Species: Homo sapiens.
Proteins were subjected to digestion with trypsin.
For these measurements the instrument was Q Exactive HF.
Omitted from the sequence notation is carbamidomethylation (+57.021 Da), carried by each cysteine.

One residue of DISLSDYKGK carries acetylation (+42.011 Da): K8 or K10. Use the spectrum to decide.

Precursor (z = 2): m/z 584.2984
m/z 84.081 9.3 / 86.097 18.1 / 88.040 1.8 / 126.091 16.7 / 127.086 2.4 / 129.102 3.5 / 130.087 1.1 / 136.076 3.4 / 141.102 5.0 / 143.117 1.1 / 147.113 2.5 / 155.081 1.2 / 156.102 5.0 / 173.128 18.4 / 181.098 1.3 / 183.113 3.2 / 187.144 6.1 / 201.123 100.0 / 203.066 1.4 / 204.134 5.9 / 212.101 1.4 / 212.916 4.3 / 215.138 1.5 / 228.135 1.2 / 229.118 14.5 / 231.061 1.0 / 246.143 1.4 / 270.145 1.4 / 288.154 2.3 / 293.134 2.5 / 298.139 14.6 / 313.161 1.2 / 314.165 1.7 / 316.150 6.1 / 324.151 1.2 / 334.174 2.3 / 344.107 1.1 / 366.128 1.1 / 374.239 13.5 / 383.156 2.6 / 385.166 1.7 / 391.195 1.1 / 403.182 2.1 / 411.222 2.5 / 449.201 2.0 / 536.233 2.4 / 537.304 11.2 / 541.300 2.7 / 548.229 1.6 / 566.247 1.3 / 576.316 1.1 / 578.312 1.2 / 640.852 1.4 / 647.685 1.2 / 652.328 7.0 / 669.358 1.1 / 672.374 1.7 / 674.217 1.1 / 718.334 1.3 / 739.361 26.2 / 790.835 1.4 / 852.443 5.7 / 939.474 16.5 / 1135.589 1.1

The signal assigned to y1 at 147.113 and y2 at 204.134 is compatible with K8 and not with K10. The modification sits at K8, so the peptide is DISLSDYK[+42.0106]GK.

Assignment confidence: firm, 99%
Fragment annotation: 147.113 -> y1, 204.134 -> y2, 374.239 -> y3, 537.304 -> y4, 652.328 -> y5, 739.361 -> y6, 852.443 -> y7, 939.474 -> y8, 229.118 -> b2, 316.150 -> b3, 129.102 -> y1-H2O, 130.087 -> y1-NH3, 298.139 -> b3-H2O, 411.222 -> b4-H2O, 88.040 -> a1, 201.123 -> a2, 288.154 -> a3, 203.066 -> internal SD, 228.135 -> internal K[+42.0106]G, 334.174 -> internal YK[+42.0106], 366.128 -> internal SDY, 391.195 -> internal YK[+42.0106]G, 403.182 -> internal SLSD, 449.201 -> internal DYK[+42.0106], 536.233 -> internal SDYK[+42.0106], 84.081 -> K-NH3 immonium, 86.097 -> L/I immonium, 126.091 -> K(ac)-NH3 immonium, 136.076 -> Y immonium, 143.117 -> K(ac) immonium